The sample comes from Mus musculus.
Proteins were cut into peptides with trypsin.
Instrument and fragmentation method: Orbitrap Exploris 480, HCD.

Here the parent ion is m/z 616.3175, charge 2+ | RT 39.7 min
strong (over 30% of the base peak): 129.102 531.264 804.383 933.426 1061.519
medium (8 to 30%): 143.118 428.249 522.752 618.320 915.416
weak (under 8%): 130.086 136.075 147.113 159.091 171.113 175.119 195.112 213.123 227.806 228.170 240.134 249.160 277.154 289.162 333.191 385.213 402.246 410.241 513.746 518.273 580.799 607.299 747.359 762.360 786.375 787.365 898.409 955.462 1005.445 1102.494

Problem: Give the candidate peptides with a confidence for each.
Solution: AVKEGESELNR
Est. probability: 0.99
Competing matches: none

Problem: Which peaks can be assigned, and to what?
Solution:
ion	m/z
y8	933.426
y7	804.383
y9++	531.264
y9	1061.519
a2	143.118
y5	618.320
b4	428.249
y9-NH3++	522.752
y8-H2O	915.416
y1	175.119
y6	747.359
y3	402.246
b2	171.113
internal-VK	228.170
y10++	580.799
b4-H2O	410.241
y2	289.162
y7-H2O	786.375

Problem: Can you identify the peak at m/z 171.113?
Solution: The peak at m/z 171.113 is assigned to b2, which represents the first 2 residues (AV), charge 1+.

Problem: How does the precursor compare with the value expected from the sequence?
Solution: The error is 0.0 ppm, given a calculated m/z of 616.3175.